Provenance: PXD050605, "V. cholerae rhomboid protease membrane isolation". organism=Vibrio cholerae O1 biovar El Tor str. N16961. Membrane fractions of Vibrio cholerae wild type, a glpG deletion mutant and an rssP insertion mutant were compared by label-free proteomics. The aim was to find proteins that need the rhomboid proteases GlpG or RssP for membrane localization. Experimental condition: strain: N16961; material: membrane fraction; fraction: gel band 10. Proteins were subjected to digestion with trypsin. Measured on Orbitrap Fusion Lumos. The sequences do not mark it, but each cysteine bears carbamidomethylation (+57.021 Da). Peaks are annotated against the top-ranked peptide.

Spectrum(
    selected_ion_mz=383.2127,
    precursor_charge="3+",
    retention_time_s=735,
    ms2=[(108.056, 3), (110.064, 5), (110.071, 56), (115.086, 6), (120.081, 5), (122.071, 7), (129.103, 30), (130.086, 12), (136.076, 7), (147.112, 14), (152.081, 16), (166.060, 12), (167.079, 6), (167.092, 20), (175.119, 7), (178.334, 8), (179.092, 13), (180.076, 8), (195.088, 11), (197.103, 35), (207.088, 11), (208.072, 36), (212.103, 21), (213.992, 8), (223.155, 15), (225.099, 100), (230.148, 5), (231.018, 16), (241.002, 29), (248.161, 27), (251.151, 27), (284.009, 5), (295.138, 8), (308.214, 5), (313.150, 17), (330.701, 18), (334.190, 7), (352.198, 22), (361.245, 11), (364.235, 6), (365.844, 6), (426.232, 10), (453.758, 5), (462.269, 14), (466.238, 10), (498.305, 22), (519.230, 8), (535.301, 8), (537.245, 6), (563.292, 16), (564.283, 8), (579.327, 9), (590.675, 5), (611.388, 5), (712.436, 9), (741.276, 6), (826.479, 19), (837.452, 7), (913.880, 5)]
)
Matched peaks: {"147.112": "y1", "248.161": "y2", "361.245": "y3", "498.305": "y4", "611.388": "y5", "712.436": "y6", "826.479": "y7", "462.269": "y8++", "225.099": "b2", "537.245": "b5", "129.103": "y1-H2O", "130.086": "y1-NH3", "230.148": "y2-H2O", "453.758": "y8-NH3++", "207.088": "b2-H2O", "519.230": "b5-H2O", "197.103": "a2", "212.103": "internal PN", "223.155": "internal LH-CO", "251.151": "internal LH", "295.138": "internal PNT-H2O", "313.150": "internal PNT", "334.190": "internal TLH-H2O", "352.198": "internal TLH", "364.235": "internal LHI", "426.232": "internal PNTL", "466.238": "internal NTLH", "563.292": "internal PNTLH", "110.071": "Imm-H"}
Top candidate: SHPNTLHITK
Assignment confidence: 99%
Chemical formula: C50H82N16O15 | Calculated monoisotopic mass: 1146.6146 Da | Precursor mass error: +1.5 ppm | Intensity explained: 64% | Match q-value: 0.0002 | From protein: Agglutination protein (VC_1183, Q9KSS3) | Residues: 5-14 | Order not fixed by the main ion series: S1-H2